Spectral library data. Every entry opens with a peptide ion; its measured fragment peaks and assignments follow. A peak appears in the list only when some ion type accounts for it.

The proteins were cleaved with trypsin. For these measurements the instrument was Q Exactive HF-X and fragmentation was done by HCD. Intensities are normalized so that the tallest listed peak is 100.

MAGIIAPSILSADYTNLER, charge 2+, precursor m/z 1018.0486
203.09 (11) "b2"
242.15 (9) "int(AGI)"
260.11 (33) "b3"
284.20 (5) "int(GII)"
345.20 (44) "a4"
355.24 (13) "int(AGII)"
373.19 (39) "b4"
458.29 (9) "a5"
486.28 (14) "b5"
529.32 (12) "a6"
557.32 (12) "b6"
739.89 (9) "y13++"
795.41 (14) "y6"
910.44 (6) "y7"
981.47 (9) "y8"
1068.51 (23) "y9"
1181.59 (21) "y10"
1381.72 (6) "y12"
1478.77 (100) "y13"
1549.81 (44) "y14"
1662.88 (17) "y15"
Chance of being right: 0.99

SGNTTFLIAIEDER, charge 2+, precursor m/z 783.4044
120.08 (5) "imm. F"
145.06 (9) "b2"
175.12 (17) "y1"
216.10 (10) "int(NT)"
259.11 (15) "b3"
304.17 (58) "y2"
332.16 (6) "a4"
342.15 (13) "b4-H2O"
360.16 (18) "b4"
419.19 (13) "y3"
443.19 (20) "b5-H2O"
461.21 (6) "b5"
548.24 (23) "y4"
590.26 (14) "b6-H2O"
591.25 (8) "b6-NH3"
661.32 (32) "y5"
703.35 (13) "b7-H2O"
704.34 (13) "b7-NH3"
721.36 (7) "b7"
732.36 (100) "y6"
845.45 (84) "y7"
958.53 (75) "y8"
1105.60 (79) "y9"
1206.65 (36) "y10"
1307.70 (10) "y11"
Chance of being right: 0.99

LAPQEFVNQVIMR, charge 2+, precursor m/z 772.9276
101.07 (42) "imm. Q"
120.08 (19) "imm. F"
157.14 (18) "a2"
175.12 (30) "y1"
185.13 (19) "b2"
306.16 (17) "y2"
355.16 (39) "int(PQE)"
419.25 (19) "y3"
502.23 (26) "int(PQEF)"
672.35 (28) "y11-NH3++"
680.87 (100) "y11++"
760.42 (39) "y6"
859.50 (28) "y7"
1006.56 (39) "y8"
1135.61 (56) "y9"
Chance of being right: 0.99